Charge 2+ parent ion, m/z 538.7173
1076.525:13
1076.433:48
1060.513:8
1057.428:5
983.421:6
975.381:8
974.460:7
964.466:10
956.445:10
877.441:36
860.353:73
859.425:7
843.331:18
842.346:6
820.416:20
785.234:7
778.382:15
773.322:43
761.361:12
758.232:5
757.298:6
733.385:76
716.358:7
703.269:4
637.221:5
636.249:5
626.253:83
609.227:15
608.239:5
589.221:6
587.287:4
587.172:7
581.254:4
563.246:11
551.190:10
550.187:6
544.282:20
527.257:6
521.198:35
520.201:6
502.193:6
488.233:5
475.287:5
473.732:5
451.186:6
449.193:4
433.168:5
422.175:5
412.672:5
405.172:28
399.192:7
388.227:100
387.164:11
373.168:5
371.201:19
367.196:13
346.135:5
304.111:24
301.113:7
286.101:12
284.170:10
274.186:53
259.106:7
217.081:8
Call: TDSFSC[Trioxidation]NVR
Conf.: 90%
PTMs: trioxidation on C6
Formula: C41H65N13O19S
Calculated mass: 1075.4240 Da
Precursor error: -3.7 ppm
Bonds covered: 6 of 8
Residues whose order the peaks leave open: S5-C6, V8-R9
Identified fragments:
217.08,b2
274.19,y2
286.10,b3-H2O
304.11,b3
371.20,y3-NH3
387.16,y6^2+
388.23,y3
433.17,b4-H2O
451.19,b4
520.20,b5-H2O
608.24,y5-H2O
609.23,y5-NH3
626.25,y5
773.32,y6
785.23,b7-H2O
842.35,y7-H2O
843.33,y7-NH3
860.35,y7
975.38,y8
1076.43,prec

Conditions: Origin (species): Rattus norvegicus. The sample: material: mesenteric artery; extract: anti-acetylated tubulin immunoprecipitation, trypsin and Glu-C digest. The protein sample was treated with trypsin for digestion. The instrument in this experiment was timsTOF Pro. Fragments with a clear isotope pattern were recalculated as singly charged ions.